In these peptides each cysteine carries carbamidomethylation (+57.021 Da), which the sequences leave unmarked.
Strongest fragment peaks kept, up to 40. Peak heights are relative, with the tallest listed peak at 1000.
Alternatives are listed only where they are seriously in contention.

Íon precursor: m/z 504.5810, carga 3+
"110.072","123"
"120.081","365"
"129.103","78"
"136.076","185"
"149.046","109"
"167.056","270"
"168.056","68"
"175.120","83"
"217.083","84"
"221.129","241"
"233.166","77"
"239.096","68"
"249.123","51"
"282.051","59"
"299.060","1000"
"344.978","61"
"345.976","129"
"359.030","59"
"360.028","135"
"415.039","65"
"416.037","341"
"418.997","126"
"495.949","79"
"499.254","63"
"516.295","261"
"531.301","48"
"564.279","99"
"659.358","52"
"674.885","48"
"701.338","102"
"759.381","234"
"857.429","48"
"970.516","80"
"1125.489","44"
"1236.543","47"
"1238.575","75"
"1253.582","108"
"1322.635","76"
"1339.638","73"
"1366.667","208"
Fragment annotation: 175.120: y1 +R; 564.279: y4 +PEY; 701.338: y5 +H; 857.429: y7 +GV; 970.516: y8 +L; 110.072: immonium H; 136.076: immonium Y
Best match: GSAYYLGVHPEYR [highly likely]
Formula: C70H98N18O20; Theoretical neutral mass: 1510.7205 Da; Backbone bonds with an ion: 5 of 12; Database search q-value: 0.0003; Observed mass: 1510.721 Da; Residues the ladder does not order: G1-Y5, G7-V8, P10-Y12

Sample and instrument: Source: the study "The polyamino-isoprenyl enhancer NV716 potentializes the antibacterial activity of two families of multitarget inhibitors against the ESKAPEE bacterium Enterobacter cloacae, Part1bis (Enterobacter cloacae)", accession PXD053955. The sample analysed here came from Enterobacter cloacae. The sample: strain: ATCC 23355; material: cell lysate; extract: streptavidin enrichment of click-labelled proteins. Proteins were cut into peptides with trypsin. The instrument was Q Exactive Plus. Fragment m/z values are singly charged equivalents where a charge could be assigned, and as recorded otherwise.